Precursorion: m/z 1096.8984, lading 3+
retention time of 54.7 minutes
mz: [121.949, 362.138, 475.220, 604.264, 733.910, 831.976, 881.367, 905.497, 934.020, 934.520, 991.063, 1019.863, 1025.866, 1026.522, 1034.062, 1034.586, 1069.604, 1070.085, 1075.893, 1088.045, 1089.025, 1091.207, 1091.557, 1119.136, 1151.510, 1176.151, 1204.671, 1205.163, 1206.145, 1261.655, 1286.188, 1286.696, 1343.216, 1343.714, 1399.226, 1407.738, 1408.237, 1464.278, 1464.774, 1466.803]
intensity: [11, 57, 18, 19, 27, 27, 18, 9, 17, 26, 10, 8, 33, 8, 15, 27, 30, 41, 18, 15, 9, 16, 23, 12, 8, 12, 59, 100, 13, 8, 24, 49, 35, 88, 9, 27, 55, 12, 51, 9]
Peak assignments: {"1466.80": "y13", "733.91": "y13 2+", "831.98": "y15 2+ +PV", "905.50": "y16 2+ +F", "934.02": "y17 2+ +G", "1034.06": "y19 2+ +SL", "1069.60": "y20 2+ +A", "1119.14": "y21 2+ +V", "1176.15": "y22 2+ +N", "1204.67": "y23 2+ +G", "1286.19": "y24 2+ +Y", "1343.22": "y25 2+ +N", "1407.74": "y26 2+ +E", "1464.28": "y27 2+ +L", "362.14": "b3 +DVM[Oxidation]", "475.22": "b4 +L", "604.26": "b5 +E", "881.37": "b7 +NY", "1151.51": "b10 +GNV", "1399.23": "y26-NH3 2+", "1091.21": "precursor-NH3 3+", "934.52": "y17 2+ isotope", "1091.56": "precursor-NH3 3+ isotope", "1205.16": "y23 2+ isotope", "1286.70": "y24 2+ isotope", "1343.71": "y25 2+ isotope", "1408.24": "y26 2+ isotope"}
Top hit: DVM[Oxidation]LENYGNVASLGFPVPKPELISQLEQGK [90%]
Calculated monoisotopic mass: 3287.6748 Da; Explained intensity: 76%; Cleavages seen: 13 of 29

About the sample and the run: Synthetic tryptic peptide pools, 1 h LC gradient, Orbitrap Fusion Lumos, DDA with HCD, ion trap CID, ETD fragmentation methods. Recorded for this sample: run type: standard; material: synthetic tryptic peptide pool. For these spectra the fragmentation method was HCD. Material: synthetic peptides.